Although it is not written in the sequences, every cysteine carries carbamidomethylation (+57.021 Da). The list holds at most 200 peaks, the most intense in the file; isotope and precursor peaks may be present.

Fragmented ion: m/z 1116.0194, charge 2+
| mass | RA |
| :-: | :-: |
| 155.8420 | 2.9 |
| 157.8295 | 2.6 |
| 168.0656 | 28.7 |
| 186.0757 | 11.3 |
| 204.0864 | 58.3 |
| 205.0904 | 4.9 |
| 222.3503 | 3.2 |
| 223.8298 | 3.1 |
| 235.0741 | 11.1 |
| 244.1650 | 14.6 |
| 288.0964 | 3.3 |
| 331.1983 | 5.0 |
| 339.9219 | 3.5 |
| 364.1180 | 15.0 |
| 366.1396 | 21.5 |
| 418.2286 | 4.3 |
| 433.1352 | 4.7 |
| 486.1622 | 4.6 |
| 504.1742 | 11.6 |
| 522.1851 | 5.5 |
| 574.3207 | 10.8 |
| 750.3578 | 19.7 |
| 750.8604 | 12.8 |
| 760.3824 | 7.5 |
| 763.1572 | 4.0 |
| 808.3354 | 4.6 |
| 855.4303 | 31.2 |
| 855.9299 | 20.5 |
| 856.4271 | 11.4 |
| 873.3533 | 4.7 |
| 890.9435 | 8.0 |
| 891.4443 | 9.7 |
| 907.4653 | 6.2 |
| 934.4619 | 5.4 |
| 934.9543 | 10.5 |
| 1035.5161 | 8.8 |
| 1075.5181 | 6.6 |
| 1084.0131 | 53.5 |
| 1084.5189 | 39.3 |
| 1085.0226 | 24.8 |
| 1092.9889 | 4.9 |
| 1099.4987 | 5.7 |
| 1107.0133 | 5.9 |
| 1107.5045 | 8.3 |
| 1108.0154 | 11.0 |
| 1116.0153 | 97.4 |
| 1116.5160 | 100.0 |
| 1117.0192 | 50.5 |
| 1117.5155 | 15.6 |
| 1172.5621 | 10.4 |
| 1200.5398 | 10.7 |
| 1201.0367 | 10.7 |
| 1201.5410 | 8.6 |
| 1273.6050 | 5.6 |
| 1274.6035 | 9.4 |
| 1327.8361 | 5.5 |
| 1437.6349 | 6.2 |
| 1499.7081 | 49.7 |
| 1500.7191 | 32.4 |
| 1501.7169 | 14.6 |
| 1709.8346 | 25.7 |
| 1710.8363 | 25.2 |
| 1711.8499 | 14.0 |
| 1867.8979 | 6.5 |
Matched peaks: precursor^2 isotope 1116.5160, precursor^2 1116.0153, precursor-CH4SO^2 1084.0131, precursor^2 2nd isotope 1117.0192, y14 1499.7081, precursor-CH4SO^2 isotope 1084.5189, y14 isotope 1500.7191, y16^2 855.4303, y16 1709.8346, y16 isotope 1710.8363, precursor-CH4SO^2 2nd isotope 1085.0226, y16^2 isotope 855.9299, y14^2 750.3578, precursor^2 3rd isotope 1117.5155, b3 364.1180, y14 2nd isotope 1501.7169, y2 244.1650, y16 2nd isotope 1711.8499, y14^2 isotope 750.8604, b5-H2O 504.1742, y16^2 2nd isotope 856.4271, b2 235.0741, y6 574.3207, y11 1172.5621, y17^2 isotope 891.4443, y10 1035.5161, y17^2 890.9435, y8 760.3824, y18 1867.8979, y9 907.4653, precursor-H2O^2 1107.0133, y12 1273.6050, b5 522.1851, y18^2 934.4619, y3 331.1983, b4-H2O 433.1352, y4 418.2286
Top candidate: M[Oxidation]SESAPLPETHQFGEGVSSPK
Confidence: confident, 99%
Not ruled out: none
Mods: oxidation on M1 | Chemical formula: C95H147N25O35S | Precursor mass error: +1.4 ppm | Share of listed intensity explained: 75% | Source protein: Neurosecretory protein VGF (Vgf, Q0VGU4)

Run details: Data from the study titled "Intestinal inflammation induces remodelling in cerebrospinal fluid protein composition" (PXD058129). Source organism: Mus musculus. Recorded for this sample: material: cerebrospinal fluid; extract: ENRICH-iST bead enrichment. The peptides come from proteins digested with trypsin. Mass spectrometer used: Q Exactive.